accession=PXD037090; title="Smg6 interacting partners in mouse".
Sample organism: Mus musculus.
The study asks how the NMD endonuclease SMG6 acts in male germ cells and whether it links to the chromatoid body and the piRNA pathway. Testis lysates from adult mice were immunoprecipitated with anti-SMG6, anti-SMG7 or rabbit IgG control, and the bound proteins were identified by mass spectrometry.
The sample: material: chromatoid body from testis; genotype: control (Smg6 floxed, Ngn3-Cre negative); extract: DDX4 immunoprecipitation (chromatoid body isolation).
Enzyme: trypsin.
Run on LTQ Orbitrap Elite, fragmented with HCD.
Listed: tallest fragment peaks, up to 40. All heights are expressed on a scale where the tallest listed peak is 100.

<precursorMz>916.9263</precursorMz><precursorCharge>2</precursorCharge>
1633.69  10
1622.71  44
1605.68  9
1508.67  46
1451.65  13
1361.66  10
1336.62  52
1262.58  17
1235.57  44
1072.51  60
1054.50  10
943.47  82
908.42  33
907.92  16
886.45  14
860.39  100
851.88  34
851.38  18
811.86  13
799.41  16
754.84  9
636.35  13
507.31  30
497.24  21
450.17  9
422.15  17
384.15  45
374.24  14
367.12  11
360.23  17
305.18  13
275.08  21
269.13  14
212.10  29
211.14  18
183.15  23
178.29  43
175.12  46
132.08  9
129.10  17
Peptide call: LPNGDTYEGSYEFGKR
Match confidence: very high, 99%
Next best: none found
Modifications: none
Bond coverage: 14 of 15
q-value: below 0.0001
Taxon: Mus musculus
Order not fixed by the main ion series: G14-K15
Ion assignments: y1 = 175.12, a2 = 183.15, b2 = 211.14, int PN = 212.10, int PNG = 269.13, y3 = 360.23, int PNGD = 384.15, b5 = 497.24, y4 = 507.31, y5 = 636.35, y13²⁺ = 754.84, y6 = 799.41, y14²⁺ = 811.86, y15-H2O²⁺ = 851.38, y15-NH3²⁺ = 851.88, y15²⁺ = 860.39, y7 = 886.45, precursor-H2O²⁺ = 907.92, precursor-NH3²⁺ = 908.42, y8 = 943.47, y9-H2O = 1054.50, y9 = 1072.51, y10 = 1235.57, y11 = 1336.62, y12 = 1451.65, y13 = 1508.67, y14-NH3 = 1605.68, y14 = 1622.71